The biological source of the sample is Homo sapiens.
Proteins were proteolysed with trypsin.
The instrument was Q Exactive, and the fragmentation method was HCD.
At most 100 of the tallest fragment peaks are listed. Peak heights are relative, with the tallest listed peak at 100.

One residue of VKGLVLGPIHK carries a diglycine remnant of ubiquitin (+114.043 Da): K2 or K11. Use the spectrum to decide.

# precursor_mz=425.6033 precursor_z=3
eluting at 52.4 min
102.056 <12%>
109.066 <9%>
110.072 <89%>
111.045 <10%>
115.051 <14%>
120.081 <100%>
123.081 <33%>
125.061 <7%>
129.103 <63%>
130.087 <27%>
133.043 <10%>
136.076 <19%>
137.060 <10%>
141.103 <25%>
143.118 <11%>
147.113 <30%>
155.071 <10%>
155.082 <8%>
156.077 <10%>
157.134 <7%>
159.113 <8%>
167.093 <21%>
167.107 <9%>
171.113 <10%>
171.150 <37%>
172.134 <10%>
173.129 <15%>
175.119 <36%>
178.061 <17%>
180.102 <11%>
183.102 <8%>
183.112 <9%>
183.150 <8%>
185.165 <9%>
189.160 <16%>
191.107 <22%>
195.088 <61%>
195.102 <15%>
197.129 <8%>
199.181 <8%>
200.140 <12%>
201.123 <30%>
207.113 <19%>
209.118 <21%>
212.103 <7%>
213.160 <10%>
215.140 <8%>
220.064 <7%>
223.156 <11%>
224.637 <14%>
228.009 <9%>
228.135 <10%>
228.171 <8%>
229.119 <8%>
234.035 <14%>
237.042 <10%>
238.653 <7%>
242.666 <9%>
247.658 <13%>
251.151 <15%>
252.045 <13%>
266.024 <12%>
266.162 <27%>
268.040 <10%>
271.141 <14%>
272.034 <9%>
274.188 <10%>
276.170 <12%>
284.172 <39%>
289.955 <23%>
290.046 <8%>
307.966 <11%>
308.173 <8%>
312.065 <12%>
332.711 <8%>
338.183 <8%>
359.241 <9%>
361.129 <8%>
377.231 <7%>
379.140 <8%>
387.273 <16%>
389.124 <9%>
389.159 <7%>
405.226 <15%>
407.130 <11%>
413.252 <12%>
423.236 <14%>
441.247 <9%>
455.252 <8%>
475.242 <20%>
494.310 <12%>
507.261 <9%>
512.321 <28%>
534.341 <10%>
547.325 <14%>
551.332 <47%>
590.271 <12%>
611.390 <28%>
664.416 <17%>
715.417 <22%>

Placement on K2 fits y1 at 147.113, y2 at 284.172 and y5 at 551.332; placement on K11 does not. So it is K2: VK(gg)GLVLGPIHK.

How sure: high, 99%
Identified fragments: H immonium 110.072, y1-H2O 129.103, y1-NH3 130.087, y1 147.113, y4++ 247.658, y2-H2O 266.162, y5++ 276.170, y2 284.172, y6++ 332.711, int. GPIH 405.226, int. K(gg)GL 413.252, y4 494.310, b4 512.321, y5 551.332, b5 611.390, y6 664.416